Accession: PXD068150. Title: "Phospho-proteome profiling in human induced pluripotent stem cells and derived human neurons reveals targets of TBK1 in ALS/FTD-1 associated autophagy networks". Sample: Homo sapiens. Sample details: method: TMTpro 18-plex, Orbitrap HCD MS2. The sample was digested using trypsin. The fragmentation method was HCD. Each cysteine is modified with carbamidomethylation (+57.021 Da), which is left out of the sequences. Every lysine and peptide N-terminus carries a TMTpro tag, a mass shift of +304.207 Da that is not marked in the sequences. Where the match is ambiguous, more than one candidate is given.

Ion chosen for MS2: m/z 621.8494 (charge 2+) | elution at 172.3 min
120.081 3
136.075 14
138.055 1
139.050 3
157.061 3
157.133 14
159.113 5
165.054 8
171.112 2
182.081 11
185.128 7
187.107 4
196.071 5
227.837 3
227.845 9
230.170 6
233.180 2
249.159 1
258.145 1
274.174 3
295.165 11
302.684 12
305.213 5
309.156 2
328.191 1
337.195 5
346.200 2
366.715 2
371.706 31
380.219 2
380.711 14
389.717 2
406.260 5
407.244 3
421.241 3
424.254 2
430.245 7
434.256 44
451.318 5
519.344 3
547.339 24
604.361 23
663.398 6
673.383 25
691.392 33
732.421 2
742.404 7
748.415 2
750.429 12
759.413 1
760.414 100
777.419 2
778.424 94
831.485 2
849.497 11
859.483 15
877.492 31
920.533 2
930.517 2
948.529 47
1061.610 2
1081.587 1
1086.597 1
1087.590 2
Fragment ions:
mz,ion
182.081,y(1)
295.165,y(2)
434.256,b(1)
547.339,b(2)
604.361,b(3)
691.392,b(4)
778.424,b(5)
877.492,b(6)
948.529,b(7)
1061.610,b(8)
673.383,b(4)-H2O
760.414,b(5)-H2O
859.483,b(6)-H2O
930.517,b(7)-H2O
406.260,a(1)
519.344,a(2)
663.398,a(4)
750.429,a(5)
849.497,a(6)
920.533,a(7)
157.133,int AL-CO
159.113,int SV-CO
171.112,int LG
185.128,int AL
187.107,int SV
258.145,int LGS
136.075,Y immonium
305.213,cleaved tag
Candidate peptides:
1) ELGSSVALY (confidence 99%)
Precursor error: +1.2 ppm
Share of listed intensity explained: 78%
From protein: Heat shock protein 75 kDa, mitochondrial (TRAP1, Q12931)
Protein positions: 358-366
Taxon: Homo sapiens
Cleavage: one end was not made by the enzyme